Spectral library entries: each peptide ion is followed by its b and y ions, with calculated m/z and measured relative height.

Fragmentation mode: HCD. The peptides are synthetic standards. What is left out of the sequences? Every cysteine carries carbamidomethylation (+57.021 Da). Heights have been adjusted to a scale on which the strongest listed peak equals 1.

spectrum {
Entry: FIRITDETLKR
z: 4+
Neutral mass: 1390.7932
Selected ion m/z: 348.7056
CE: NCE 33
MZ,norm. int.,assignment
875.462,0.02,b7
862.463,0.03,y7
761.415,0.10,y6
746.420,0.05,b6
646.388,0.16,y5
631.393,0.01,b5
566.328,0.04,y9^2+
530.345,0.01,b4
517.346,0.59,y4
488.277,0.02,y8^2+
431.735,0.06,y7^2+
417.261,0.04,b3
416.298,0.92,y3
415.582,0.42,y10^3+
381.211,0.07,y6^2+
377.888,0.13,y9^3+
373.713,0.01,b6^2+
323.698,0.14,y5^2+
303.214,1.00,y2
261.160,0.02,b2
259.176,0.29,y4^2+
209.134,0.05,b3^2+
208.653,0.14,y3^2+
175.119,0.81,y1
152.111,0.01,y2^2+
}

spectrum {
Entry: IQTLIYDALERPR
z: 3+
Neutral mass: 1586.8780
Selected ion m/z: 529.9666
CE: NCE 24
MZ,norm. int.,assignment
1132.611,0.01,y9
1019.527,0.01,y8
856.464,0.01,y7
741.437,0.01,y6
737.904,0.14,y12^2+
673.875,1.00,y11^2+
670.399,0.01,y5
623.351,0.14,y10^2+
569.366,0.01,b5
566.809,0.11,y9^2+
557.315,0.01,y4
510.267,0.08,y8^2+
456.282,0.01,b4
428.735,0.01,y7^2+
428.273,0.01,y3
371.222,0.03,y6^2+
343.198,0.03,b3
335.703,0.01,y5^2+
272.172,0.01,y2
242.150,0.16,b2
214.640,0.01,y3^2+
175.119,0.01,y1
}

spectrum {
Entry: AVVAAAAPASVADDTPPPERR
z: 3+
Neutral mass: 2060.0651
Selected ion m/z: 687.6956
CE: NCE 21
MZ,norm. int.,assignment
967.496,0.02,y8
945.987,0.41,y19^2+
896.453,1.00,y18^2+
860.934,0.91,y17^2+
852.469,0.02,y7
825.416,0.94,y16^2+
789.897,0.61,y15^2+
754.379,0.85,y14^2+
705.852,0.01,y13^2+
670.334,0.04,y12^2+
554.330,0.11,b7
483.293,0.16,b6
426.738,0.01,y7^2+
412.255,0.22,b5
341.218,0.26,b4
270.181,0.41,b3
175.119,0.01,y1
171.113,0.48,b2
}

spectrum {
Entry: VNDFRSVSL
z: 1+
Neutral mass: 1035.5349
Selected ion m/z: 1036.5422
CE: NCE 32
MZ,norm. int.,assignment
905.448,0.04,b8
823.431,0.04,y7
818.416,0.03,b7
719.347,0.03,b6
708.404,1.00,y6
632.315,0.11,b5
561.336,0.03,y5
329.146,0.06,b3
214.119,0.02,b2
}

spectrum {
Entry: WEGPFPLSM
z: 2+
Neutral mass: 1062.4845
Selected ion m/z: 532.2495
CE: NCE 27
MZ,norm. int.,assignment
914.441,0.11,b8
827.409,0.37,b7
714.325,0.16,b6
617.272,0.50,b5
447.227,0.46,y4
316.129,0.10,b2
237.090,1.00,y2
150.058,0.62,y1
}

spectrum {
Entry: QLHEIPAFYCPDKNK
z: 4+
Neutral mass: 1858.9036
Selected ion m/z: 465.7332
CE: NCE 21
MZ,norm. int.,assignment
936.494,0.01,b8
924.424,0.01,y7
761.361,0.02,y6
718.388,0.02,b6
620.295,1.00,y10^2+
601.330,0.14,y5
571.769,0.27,y9^2+
550.282,0.01,b9^2+
536.250,0.33,y8^2+
508.251,0.20,b4
468.751,0.02,b8^2+
462.716,0.09,y7^2+
413.866,0.88,y10^3+
395.216,0.02,b7^2+
379.209,0.02,b3
359.698,0.06,b6^2+
311.171,0.13,b5^2+
261.156,0.01,y2
254.629,0.02,b4^2+
147.113,0.04,y1
}

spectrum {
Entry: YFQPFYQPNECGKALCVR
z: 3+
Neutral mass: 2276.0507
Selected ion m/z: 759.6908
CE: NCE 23
MZ,norm. int.,assignment
1303.625,0.03,y11
983.967,0.04,y16^2+
919.937,1.00,y15^2+
871.411,0.03,y14^2+
846.382,0.01,b6
797.877,0.05,y13^2+
716.345,0.05,y12^2+
652.316,0.15,y11^2+
618.339,0.01,y5
603.790,0.01,y10^2+
536.250,0.03,b4
439.198,0.17,b3
311.139,0.10,b2
}